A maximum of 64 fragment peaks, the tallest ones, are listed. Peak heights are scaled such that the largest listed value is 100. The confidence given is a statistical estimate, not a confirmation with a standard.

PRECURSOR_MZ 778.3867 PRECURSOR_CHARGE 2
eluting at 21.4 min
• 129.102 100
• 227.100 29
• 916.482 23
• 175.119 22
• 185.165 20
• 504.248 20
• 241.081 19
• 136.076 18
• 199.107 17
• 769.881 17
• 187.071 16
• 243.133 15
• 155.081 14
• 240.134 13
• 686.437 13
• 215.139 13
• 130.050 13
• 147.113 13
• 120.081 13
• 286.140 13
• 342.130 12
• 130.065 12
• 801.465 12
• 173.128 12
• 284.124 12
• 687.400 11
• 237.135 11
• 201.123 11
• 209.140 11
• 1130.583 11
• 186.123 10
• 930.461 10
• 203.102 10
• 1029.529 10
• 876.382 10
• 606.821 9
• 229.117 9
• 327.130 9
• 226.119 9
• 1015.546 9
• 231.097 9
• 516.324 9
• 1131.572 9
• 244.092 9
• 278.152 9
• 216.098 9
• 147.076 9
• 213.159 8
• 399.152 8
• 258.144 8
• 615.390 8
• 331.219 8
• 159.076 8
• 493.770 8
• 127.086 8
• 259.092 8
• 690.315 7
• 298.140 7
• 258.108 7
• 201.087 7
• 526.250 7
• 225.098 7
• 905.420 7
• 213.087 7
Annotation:
m/z 147.113: y1
m/z 516.324: y5
m/z 615.390: y6
m/z 686.437: y7
m/z 801.465: y8
m/z 916.482: y9
m/z 1015.546: y10
m/z 1130.583: y11
m/z 129.102: y1-18
m/z 769.881: p-17(2+)
Peptide call: AAGPEDVDDAVAAARK
Confidence: probable, 90%
Also possible: none
Mods: none; Theoretical neutral mass: 1554.7638 Da; Explained intensity: 26%; Bond coverage: 8 of 15; Observed mass: 1554.759 Da; Residues whose order the peaks leave open: A1-E5, A12-R15

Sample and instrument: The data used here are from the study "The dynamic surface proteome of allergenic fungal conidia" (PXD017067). Sample conditions: organism: Alternaria alternata; material: resting conidia. Digestion protease: trypsin. MS instrument: Q Exactive.